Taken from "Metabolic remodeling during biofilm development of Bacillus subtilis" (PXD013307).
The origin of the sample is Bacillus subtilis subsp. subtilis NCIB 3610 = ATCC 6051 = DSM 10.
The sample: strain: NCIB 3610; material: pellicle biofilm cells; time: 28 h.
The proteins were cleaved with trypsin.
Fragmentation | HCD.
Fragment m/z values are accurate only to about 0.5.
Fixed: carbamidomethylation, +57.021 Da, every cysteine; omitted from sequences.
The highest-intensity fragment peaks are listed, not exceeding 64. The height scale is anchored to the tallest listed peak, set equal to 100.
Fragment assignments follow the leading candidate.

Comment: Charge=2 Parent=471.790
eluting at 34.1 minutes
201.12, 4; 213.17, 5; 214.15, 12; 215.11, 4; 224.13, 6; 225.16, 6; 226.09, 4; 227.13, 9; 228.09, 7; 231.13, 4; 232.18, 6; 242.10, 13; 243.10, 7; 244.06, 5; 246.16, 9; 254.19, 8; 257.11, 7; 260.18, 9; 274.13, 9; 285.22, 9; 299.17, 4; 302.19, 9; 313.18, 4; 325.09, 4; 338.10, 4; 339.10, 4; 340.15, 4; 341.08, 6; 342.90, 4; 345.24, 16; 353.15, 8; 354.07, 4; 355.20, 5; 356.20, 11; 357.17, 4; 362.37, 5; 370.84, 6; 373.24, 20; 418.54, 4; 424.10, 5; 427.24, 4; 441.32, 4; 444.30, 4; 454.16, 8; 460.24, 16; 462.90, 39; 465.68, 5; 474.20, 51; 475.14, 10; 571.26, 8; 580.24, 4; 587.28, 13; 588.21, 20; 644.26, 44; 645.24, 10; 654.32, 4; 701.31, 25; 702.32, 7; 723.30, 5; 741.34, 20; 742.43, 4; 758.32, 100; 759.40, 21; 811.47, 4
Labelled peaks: {"y2+ +VR": 274.13, "y3+ +V": 373.24, "y4+ +T": 474.20, "y5+ +L": 587.28, "y6+ +G": 644.26, "y7+ +N": 758.32, "b3+ +ALN": 299.17, "y2-NH3+": 257.11, "y3-H2O+": 355.20, "y5-H2O++": 285.22, "y7-NH3+": 741.34, "b4-H2O+": 338.10, "b4-NH3+": 339.10, "b4+ or y3-NH3+": 356.20, "p-H2O++": 462.90, "y4+ isotope": 475.14, "y6+ isotope": 645.24, "y7-NH3+ isotope": 742.43, "y7+ isotope": 759.40}
Best candidate: ALNGLTVVR
Match confidence: very strong, 99%
Lower-ranked matches: nothing close
PTMs: none
Chemical formula: C41H75N13O12
Monoisotopic mass: 941.5658 Da
Share of listed intensity explained: 55%
Bonds covered: 6 of 8